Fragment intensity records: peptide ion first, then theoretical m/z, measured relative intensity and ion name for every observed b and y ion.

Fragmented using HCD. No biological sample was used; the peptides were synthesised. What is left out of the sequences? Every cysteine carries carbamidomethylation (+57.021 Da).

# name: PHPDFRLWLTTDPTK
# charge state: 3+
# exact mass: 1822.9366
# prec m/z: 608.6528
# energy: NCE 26
m/z, Intensity %, annotation
795.420, 100, y13^2
235.119, 55, b2
345.213, 24, y3
689.380, 21, y11^2
740.373, 12, b12^2
147.113, 3, y1
447.199, 2, b4
863.949, 2, y14^2
248.160, 1, y2
662.336, 1, y6
746.893, 1, y12^2

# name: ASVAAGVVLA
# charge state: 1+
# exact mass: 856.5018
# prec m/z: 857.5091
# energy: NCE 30
m/z, Intensity %, annotation
556.309, 100, b7
457.241, 57, b6
329.182, 34, b4
258.145, 30, b3
655.377, 30, b8
400.219, 18, b5
203.139, 13, y2

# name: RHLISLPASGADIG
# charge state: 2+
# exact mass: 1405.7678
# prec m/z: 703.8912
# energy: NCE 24
m/z, Intensity %, annotation
609.833, 100, b12^2
720.452, 40, b6
666.375, 25, b13^2
687.331, 21, y8
1218.659, 21, b12
520.335, 11, b4
888.541, 10, b8
552.320, 7, b11^2
516.801, 6, b10^2
1103.632, 6, b11
189.123, 5, y2
975.573, 5, b9
607.367, 4, b5
407.251, 3, b3
444.774, 3, b8^2
488.290, 3, b9^2
519.241, 3, y6
294.167, 2, b2
304.150, 2, y3
432.209, 2, y5
800.415, 2, y9
887.447, 2, y10
1032.595, 2, b10

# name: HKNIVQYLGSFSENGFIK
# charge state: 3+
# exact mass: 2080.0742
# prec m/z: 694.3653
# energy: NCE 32
m/z, Intensity %, annotation
1085.526, 100, y10
794.404, 44, y7
442.243, 23, b7^2
941.473, 23, y8
883.478, 20, b7
720.415, 17, b6
1028.505, 17, y9
1198.610, 17, y11
578.330, 16, y5
464.287, 15, y4
147.113, 14, y1
707.372, 14, y6
592.357, 12, b5
493.288, 11, b4
260.197, 7, y2
266.161, 7, b2
360.711, 6, b6^2
1361.674, 6, y12
407.265, 5, y3
471.240, 5, y8^2
498.785, 5, b8^2
380.204, 4, b3
996.562, 4, b8
1053.584, 4, b9
296.682, 2, b5^2
527.296, 2, b9^2
570.812, 2, b10^2
911.450, 2, b16^2

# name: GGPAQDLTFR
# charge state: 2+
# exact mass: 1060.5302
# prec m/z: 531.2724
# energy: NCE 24
m/z, Intensity %, annotation
474.251, 100, y8^2
779.405, 36, y6
651.346, 31, y5
283.140, 15, b4
212.103, 12, b3
850.442, 11, y7
423.235, 9, y3
536.319, 8, y4
411.199, 7, b5
502.762, 6, y9^2
322.187, 4, y2
175.119, 3, y1
639.310, 3, b7
526.226, 2, b6
947.495, 2, y8
740.357, 1, b8

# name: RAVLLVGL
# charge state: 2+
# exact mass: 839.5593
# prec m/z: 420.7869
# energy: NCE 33
m/z, Intensity %, annotation
553.382, 100, b5
189.123, 50, y2
652.450, 40, b6
132.102, 36, y1
440.298, 31, b4
709.472, 25, b7
327.214, 5, b3
288.192, 4, y3

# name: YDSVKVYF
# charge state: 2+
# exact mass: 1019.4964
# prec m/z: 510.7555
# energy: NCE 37
m/z, Intensity %, annotation
166.086, 100, y1
279.098, 85, b2
329.150, 48, y2
692.361, 45, b6
556.313, 43, y4
366.130, 35, b3
593.293, 13, b5
742.413, 12, y6
465.198, 9, b4
857.440, 6, y7
655.381, 5, y5
855.425, 5, b7
428.218, 3, y3

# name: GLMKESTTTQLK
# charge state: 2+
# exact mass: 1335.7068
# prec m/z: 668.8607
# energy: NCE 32
m/z, Intensity %, annotation
907.473, 100, y8
778.430, 59, y7
147.113, 48, y1
1035.568, 46, y9
518.288, 37, y9^2
260.197, 24, y2
559.291, 24, b5
171.113, 22, b2
583.808, 19, y10^2
590.351, 17, y5
489.303, 15, y4
691.398, 15, y6
1166.609, 13, y10
388.255, 7, y3
640.350, 7, y11^2
1077.525, 6, b10
1190.609, 6, b11
430.248, 4, b4

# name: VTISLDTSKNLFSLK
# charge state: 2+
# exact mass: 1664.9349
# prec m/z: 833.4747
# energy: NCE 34
m/z, Intensity %, annotation
201.123, 100, b2
1152.626, 81, y10
1352.742, 71, y12
676.875, 54, y12^2
1037.599, 45, y9
347.229, 37, y3
733.417, 36, y13^2
936.551, 36, y8
147.113, 35, y1
1265.710, 35, y11
721.424, 32, y6
494.297, 26, y4
783.940, 22, y14^2
260.197, 20, y2
401.239, 19, b4
849.519, 19, y7
1465.826, 17, y13
576.817, 16, y10^2
633.359, 14, y11^2
607.381, 13, y5
519.303, 9, y9^2
1172.652, 9, b11
1059.568, 7, b10
314.207, 5, b3
530.288, 5, b10^2
629.350, 3, b6
730.398, 3, b7
1319.721, 3, b12
945.525, 2, b9
1566.874, 2, y14

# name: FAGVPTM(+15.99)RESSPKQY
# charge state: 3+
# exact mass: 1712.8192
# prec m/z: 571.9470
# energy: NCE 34
m/z, Intensity %, annotation
276.134, 100, b3
219.113, 83, b2
670.319, 24, y11^2
310.140, 21, y2
535.287, 11, y4
571.269, 11, y9^2
182.081, 7, y1
375.203, 5, b4
438.235, 4, y3
748.364, 4, y13^2
419.701, 2, y7^2
621.793, 2, y10^2
622.320, 2, y5
783.883, 2, y14^2
1339.631, 2, y11
497.751, 1, y8^2

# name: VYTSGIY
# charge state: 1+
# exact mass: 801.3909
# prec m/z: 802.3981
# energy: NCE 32
m/z, Intensity %, annotation
263.139, 100, b2
508.240, 42, b5
364.187, 35, b3
295.165, 21, y2
182.081, 15, y1
621.324, 11, b6
540.266, 8, y5
439.219, 6, y4
352.187, 4, y3